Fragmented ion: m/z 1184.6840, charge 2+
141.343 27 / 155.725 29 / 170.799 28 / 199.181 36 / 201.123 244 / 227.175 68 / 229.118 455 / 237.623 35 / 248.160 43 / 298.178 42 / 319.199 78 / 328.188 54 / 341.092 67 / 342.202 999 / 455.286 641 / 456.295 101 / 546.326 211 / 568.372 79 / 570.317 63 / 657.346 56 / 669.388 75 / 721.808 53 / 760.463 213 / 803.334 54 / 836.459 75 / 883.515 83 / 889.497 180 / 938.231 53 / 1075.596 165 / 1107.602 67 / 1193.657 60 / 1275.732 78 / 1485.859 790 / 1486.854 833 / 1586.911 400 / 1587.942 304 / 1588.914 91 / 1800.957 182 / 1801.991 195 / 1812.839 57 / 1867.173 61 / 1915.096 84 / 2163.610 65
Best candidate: no confident match

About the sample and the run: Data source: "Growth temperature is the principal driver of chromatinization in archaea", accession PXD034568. The proteins were cleaved with trypsin. Mass spectrometer: Q Exactive. Fragmentation method: HCD.